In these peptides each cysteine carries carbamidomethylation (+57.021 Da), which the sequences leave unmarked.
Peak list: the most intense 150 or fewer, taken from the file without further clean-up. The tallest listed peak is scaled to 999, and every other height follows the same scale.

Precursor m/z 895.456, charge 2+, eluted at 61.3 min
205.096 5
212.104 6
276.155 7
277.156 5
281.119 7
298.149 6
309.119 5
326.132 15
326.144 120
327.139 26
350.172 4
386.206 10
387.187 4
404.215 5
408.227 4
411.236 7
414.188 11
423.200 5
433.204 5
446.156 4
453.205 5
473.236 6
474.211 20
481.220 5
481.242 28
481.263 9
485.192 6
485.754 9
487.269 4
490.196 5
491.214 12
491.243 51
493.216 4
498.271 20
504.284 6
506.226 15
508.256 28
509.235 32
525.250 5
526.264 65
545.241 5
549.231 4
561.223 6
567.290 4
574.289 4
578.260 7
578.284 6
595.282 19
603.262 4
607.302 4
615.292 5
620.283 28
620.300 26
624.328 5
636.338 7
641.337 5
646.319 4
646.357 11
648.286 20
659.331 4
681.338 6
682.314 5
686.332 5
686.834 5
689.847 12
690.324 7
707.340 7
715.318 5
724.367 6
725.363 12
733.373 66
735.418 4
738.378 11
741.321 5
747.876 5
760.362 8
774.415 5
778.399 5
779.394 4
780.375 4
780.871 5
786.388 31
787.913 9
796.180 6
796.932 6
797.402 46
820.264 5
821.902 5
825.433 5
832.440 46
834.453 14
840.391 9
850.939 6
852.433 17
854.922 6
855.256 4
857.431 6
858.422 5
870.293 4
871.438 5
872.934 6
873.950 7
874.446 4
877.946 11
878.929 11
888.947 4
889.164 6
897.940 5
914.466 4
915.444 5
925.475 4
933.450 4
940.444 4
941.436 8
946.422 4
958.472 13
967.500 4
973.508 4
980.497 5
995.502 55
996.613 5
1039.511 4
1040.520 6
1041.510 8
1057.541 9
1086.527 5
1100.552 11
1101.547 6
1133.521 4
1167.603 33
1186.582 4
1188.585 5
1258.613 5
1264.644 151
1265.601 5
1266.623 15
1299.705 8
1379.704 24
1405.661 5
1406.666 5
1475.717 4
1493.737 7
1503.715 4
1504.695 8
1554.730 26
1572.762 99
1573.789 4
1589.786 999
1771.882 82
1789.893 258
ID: SLPNNPTAYVLESQEK (confidence 99%)
Elemental formula: C78H124N20O28
Intensity explained: 71%
Bond coverage: 12 of 15
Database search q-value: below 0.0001
Neutral mass: 1788.897 Da
Stretches of unproven order: S1-L2, P3-N4, E15-K16
Assignments: 1589.786 y14, 1789.893 prec, 1264.644 y11, 326.144 internal PNN, 1572.762 y14-NH3, 733.373 y6, 526.264 b5, 995.502 y8, 491.243 y4, 832.440 y7, 1167.603 y10, 509.235 b5-NH3, 786.388 y14-H2O^2+, 508.256 b5-H2O, 620.283 y5, 498.271 a5, 474.211 y4-NH3, 595.282 internal PNNPTA, 958.472 b9, 689.847 y12^2+, 386.206 y3-H2O, 1057.541 b10, 941.436 b9-NH3, 276.155 y2, 707.340 b7-NH3, 1040.520 b10-NH3, 681.338 y12-NH3^2+, 724.367 b7, 212.104 internal PN, 473.236 y4-H2O, 423.200 internal PNNP, 404.215 y3, 1475.717 y13-NH3, 387.187 y3-NH3, 940.444 b9-H2O, 1039.511 b10-H2O, 603.262 y5-NH3

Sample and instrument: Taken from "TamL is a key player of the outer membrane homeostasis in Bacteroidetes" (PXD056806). Sample from Flavobacterium johnsoniae. Sample details: medium: CYE medium. The peptides come from proteins digested with trypsin. For these measurements the instrument was timsTOF Pro.